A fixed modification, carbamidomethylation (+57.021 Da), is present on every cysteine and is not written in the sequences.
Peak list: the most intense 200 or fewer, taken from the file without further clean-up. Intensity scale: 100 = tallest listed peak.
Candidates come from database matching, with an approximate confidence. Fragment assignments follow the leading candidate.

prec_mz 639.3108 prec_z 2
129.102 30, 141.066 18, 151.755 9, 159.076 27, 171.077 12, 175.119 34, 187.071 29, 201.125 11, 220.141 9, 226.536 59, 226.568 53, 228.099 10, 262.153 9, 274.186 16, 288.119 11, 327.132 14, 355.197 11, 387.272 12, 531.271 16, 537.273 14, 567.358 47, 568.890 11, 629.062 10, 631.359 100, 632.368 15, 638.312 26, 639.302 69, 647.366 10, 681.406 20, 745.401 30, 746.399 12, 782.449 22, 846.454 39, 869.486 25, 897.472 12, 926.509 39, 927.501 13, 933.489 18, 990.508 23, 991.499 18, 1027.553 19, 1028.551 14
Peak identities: a_2 159.076 | y_1 175.119 | b_2 187.071 | y_2 274.186 | b_3 288.119 | b_4-H2O 327.132 | y_3 387.272 | y_10-H2O++ 537.273 | y_5-CH4SO 567.358 | y_5 631.359 | y_6-CH4SO 681.406 | y_6 745.401 | y_6 isotope 746.399 | y_7-CH4SO 782.449 | y_7 846.454 | y_8-CH4SO 869.486 | y_9-CH4SO 926.509 | y_8 933.489 | y_9 990.508 | y_10-CH4SO 1027.553 | y_10-CH4SO isotope 1028.551
Match: ADTGSTNPM[Oxidation]IVR - almost certain
Modified residues: oxidation on M9; Formula: C51H88N16O20S; Backbone bonds with an ion: 9 of 11; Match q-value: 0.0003; Species: Fervidobacterium changbaicum; Cleavage: one end was not made by the enzyme

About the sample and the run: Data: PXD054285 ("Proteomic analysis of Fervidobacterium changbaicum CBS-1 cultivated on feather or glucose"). The sample was obtained from Fervidobacterium changbaicum. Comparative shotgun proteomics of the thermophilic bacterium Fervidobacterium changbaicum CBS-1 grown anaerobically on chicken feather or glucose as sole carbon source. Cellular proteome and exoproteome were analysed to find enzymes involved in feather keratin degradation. Recorded for this sample: strain: CBS-1; genome: CP026721. Proteolytic enzyme: trypsin. These spectra were measured on Orbitrap Exploris 480.